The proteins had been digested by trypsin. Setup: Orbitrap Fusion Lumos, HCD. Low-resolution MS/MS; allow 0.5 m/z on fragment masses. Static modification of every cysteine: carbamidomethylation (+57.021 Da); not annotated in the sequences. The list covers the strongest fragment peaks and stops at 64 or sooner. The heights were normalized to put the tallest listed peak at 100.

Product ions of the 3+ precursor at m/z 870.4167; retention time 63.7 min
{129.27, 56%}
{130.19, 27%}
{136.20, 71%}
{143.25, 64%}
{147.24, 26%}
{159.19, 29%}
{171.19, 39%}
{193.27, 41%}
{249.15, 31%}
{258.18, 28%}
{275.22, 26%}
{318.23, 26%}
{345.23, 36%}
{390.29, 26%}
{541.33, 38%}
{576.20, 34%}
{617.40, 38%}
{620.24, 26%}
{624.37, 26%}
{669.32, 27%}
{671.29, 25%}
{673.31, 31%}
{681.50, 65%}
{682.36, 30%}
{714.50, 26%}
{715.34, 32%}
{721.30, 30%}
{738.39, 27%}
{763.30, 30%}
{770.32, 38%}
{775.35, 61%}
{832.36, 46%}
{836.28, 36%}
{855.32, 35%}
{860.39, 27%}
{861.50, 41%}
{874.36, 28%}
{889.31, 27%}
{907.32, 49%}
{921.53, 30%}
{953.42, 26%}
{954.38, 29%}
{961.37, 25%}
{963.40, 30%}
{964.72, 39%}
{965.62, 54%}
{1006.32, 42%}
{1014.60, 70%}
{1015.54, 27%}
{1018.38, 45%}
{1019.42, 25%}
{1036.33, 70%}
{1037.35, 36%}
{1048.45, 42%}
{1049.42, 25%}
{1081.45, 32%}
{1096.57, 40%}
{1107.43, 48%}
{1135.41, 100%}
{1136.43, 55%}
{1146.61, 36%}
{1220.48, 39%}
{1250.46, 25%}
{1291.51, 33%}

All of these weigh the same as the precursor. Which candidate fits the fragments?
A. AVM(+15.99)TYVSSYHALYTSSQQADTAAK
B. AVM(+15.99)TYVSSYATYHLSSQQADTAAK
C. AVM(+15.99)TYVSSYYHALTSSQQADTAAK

Answer: C, AVM(+15.99)TYVSSYYHALTSSQQADTAAK.

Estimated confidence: 99%
Interpreted peaks: 136.20 -> immonium Y, 147.24 -> y1, 171.19 -> b2, 318.23 -> b3, 390.29 -> y4, 576.20 -> y6, 715.34 -> y14++, 832.36 -> y8, 855.32 -> b8, 889.31 -> b16++, 921.53 -> y17++, 953.42 -> b17++, 964.72 -> y18++, 1006.32 -> y10, 1014.60 -> y19++, 1018.38 -> b9, 1019.42 -> b9 13C, 1107.43 -> y11, 1146.61 -> y21++, 1220.48 -> y12 or y22++, 1291.51 -> y13